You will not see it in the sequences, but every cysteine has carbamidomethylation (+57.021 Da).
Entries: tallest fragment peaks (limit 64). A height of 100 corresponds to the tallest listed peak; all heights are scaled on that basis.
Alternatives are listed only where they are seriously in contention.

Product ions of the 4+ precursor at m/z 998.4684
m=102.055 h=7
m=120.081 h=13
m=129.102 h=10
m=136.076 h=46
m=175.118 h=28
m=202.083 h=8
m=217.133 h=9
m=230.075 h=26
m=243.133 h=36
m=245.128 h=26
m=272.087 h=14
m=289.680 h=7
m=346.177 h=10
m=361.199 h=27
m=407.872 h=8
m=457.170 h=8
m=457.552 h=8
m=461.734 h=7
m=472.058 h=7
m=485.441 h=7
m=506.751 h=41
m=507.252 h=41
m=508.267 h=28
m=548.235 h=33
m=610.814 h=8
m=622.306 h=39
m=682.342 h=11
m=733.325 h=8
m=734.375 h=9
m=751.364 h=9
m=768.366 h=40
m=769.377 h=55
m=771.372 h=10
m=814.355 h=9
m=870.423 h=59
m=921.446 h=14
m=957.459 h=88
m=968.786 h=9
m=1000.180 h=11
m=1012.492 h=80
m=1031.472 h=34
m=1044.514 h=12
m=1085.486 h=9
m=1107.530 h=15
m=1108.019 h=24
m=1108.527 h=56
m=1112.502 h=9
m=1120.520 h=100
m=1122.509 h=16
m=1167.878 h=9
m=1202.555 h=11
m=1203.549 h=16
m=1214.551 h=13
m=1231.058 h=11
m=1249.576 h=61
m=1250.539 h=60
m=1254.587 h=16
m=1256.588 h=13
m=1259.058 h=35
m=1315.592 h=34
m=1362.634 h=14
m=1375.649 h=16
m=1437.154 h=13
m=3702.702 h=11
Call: KDSSVGKMIGQATAADQEKN[Deamidated]PEGDGLLEYSTFNFWR
Estimated confidence: less likely
Not ruled out: KDSSVGKMIGQATAADQEKNPEGDGLLEYSTFNFWR isolated at M+1 [less likely]; KDSSVGKMIGQ[Deamidated]ATAADQEKNPEGDGLLEYSTFNFWR [less likely]; KDSSVGKMIGQATAADQ[Deamidated]EKNPEGDGLLEYSTFNFWR [less likely]
Taxon: Homo sapiens | Measured neutral mass: 3989.844 Da
Fragment assignments (first sequence): 175.118 [y1] | 361.199 [y2] | 508.267 [y3] | 622.306 [y4] | 769.377 [y5] | 870.423 [y6] | 957.459 [y7] | 1120.520 [y8] | 1249.576 [y9] | 1362.634 [y10] | 768.366 [y19(3+)] | 230.075 [int GDG] | 102.055 [Imm-E] | 120.081 [Imm-F] | 136.076 [Imm-Y]

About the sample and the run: The sample was sourced from Homo sapiens. Sample details: extract: K-GG peptide immunoprecipitation; dose: 5 mg protein input. Note that fragmentation was by HCD.